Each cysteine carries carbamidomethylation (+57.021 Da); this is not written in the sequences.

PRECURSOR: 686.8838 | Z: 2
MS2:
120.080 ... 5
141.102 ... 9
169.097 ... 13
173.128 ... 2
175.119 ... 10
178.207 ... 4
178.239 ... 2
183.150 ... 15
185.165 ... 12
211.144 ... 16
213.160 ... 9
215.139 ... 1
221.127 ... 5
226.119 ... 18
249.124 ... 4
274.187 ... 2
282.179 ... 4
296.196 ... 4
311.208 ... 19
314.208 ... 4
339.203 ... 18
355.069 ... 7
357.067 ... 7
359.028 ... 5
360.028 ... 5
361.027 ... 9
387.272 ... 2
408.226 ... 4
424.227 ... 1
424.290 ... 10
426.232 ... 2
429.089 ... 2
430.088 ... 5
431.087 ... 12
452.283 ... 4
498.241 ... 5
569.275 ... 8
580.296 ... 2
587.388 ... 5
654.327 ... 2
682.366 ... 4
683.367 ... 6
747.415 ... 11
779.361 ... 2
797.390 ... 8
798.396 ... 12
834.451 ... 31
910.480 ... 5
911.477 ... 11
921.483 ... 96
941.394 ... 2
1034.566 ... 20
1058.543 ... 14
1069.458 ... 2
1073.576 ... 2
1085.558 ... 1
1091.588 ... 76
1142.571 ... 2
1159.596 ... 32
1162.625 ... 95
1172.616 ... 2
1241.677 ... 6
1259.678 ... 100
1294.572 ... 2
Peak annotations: 141.102 is PA-CO internal, 169.097 is PA internal, 175.119 is y1, 183.150 is a2, 185.165 is LV-CO internal, 211.144 is b2, 213.160 is LV internal, 226.119 is PAG internal, 274.187 is y2, 282.179 is b3, 296.196 is SLL-H2O internal, 311.208 is a4, 314.208 is SLL internal, 339.203 is b4, 387.272 is y3, 424.290 is a5, 426.232 is PAGLS internal, 452.283 is b5, 587.388 is y5, 747.415 is y6, 834.451 is y7, 921.483 is y8, 1034.566 is y9, 1073.576 is y10-H2O, 1091.588 is y10, 1162.625 is y11, 1241.677 is y12-H2O, 1259.678 is y12
Interpretation: LPAGLSSCSLLVR
Conf.: 0.99
Elemental formula: C59H105N17O18S; Theoretical neutral mass: 1371.7544 Da; Cleavages seen: 11 of 12; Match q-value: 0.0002; Taxon: Trichoplusia ni; Precursor neutral mass: 1371.753 Da

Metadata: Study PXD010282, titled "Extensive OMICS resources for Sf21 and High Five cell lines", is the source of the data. Organisms in this study: Spodoptera frugiperda and Trichoplusia ni. Sample conditions: strain: High Five; material: cells; extract: tryptic peptides, high pH reversed-phase prefractionated; method: MaxQuant Andromeda peak list, HCD FTMS. Cleaved with trypsin. Fragment peaks have been charge-reduced to 1+ wherever their charge could be determined.